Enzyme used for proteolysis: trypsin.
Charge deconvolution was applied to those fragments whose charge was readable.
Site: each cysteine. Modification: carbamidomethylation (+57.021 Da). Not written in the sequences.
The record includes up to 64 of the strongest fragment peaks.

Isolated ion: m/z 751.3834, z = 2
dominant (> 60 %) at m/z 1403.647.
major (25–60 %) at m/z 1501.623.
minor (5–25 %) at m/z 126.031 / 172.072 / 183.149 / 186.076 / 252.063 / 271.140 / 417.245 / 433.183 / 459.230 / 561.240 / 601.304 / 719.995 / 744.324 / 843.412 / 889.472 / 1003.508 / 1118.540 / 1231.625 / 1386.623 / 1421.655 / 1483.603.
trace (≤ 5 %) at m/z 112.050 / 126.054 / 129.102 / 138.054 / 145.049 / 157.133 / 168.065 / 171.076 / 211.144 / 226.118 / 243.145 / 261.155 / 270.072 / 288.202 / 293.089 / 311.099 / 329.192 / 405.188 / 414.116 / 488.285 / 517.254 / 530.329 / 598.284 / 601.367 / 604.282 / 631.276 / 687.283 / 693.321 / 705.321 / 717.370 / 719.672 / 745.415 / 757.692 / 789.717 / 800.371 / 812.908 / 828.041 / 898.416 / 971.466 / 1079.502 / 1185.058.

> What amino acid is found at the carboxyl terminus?
K, lysine.

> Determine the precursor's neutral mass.
The value is 1500.752 Da, the product of (m/z − 1.00728) and 2.

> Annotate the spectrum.
261.155 -> y_2, 417.245 -> y_4, 530.329 -> y_5, 745.415 -> y_7, 889.472 -> y_9, 1003.508 -> y_10, 1118.540 -> y_11, 1231.625 -> y_12, 172.072 -> b_2, 271.140 -> b_3, 129.102 -> y_1-H2O, 243.145 -> a_3

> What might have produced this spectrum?
- GNVIDNGSTNLGVNK (prob. 0.99)

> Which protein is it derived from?
Class II aldolase/adducin N-terminal domain-containing protein (A0A913WXE9), residues 177 to 191.

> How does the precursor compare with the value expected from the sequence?
Using the theoretical m/z of 751.3839, one obtains an error of -0.7 ppm.

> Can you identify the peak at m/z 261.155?
The peak at m/z 261.155 is assigned to y_2, which represents the last 2 residues (NK), charge 1+.